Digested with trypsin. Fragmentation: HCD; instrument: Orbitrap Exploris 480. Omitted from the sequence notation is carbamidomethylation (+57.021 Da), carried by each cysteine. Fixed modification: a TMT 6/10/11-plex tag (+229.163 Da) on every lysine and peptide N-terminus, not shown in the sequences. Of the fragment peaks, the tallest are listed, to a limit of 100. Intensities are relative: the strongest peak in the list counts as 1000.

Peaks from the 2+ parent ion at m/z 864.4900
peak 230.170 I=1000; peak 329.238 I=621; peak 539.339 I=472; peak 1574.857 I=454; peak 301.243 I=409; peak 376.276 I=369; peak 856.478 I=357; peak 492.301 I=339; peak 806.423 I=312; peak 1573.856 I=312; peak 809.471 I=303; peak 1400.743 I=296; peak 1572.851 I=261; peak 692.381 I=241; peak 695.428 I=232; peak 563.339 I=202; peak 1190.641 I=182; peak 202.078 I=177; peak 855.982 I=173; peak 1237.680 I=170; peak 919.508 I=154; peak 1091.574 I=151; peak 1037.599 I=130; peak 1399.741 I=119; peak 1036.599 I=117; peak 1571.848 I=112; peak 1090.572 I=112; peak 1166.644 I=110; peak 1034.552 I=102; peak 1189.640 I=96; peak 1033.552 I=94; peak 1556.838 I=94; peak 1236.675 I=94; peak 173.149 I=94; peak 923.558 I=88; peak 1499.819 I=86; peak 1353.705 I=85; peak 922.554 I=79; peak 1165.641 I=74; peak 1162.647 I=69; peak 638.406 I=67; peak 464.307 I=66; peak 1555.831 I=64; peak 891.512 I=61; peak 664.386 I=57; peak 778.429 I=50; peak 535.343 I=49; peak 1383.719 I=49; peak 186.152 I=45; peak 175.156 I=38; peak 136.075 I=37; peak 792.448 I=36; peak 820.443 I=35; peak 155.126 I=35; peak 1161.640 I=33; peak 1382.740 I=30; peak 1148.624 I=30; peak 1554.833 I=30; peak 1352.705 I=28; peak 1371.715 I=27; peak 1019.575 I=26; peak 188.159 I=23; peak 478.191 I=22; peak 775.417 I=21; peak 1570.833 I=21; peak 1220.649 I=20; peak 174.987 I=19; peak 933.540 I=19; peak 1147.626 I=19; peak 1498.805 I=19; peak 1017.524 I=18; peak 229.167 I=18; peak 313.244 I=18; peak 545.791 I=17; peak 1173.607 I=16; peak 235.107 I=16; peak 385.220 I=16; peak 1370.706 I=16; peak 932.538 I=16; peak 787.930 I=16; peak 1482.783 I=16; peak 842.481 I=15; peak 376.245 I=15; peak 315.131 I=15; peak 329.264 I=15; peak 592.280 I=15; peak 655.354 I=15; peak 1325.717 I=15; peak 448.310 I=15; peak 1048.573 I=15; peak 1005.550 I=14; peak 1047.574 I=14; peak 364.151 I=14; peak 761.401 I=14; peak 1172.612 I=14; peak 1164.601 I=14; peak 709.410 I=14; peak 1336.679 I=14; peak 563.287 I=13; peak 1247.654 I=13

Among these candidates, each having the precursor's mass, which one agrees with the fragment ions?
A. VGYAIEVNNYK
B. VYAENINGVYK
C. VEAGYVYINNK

Which one? B, VYAENINGVYK. Counting the matched b and y ions gives 6 for A, 20 for B and 4 for C.

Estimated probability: 99%
Marked peaks:
136.075,immonium Y
230.170,intact tag
235.107,internal YA
301.243,a1
315.131,internal AEN
329.238,b1
364.151,internal YAE
376.276,y1
464.307,a2
478.191,internal YAEN
492.301,b2
535.343,a3
539.339,y2
563.339,b3
638.406,y3
664.386,a4
692.381,b4
695.428,y4
778.429,a5
792.448,y5-NH3
806.423,b5
809.471,y5
855.982,parent-NH3^2+
891.512,a6
919.508,b6
922.554,y6
923.558,y6 M+1
1005.550,a7
1019.575,y7-NH3
1033.552,b7
1034.552,b7 M+1
1036.599,y7
1037.599,y7 M+1
1090.572,b8
1091.574,b8 M+1
1147.626,y8-H2O
1148.624,y8-NH3
1161.640,a9
1165.641,y8
1172.612,b9-NH3
1173.607,b9-NH3 M+1
1189.640,b9
1236.675,y9
1352.705,b10
1399.741,y10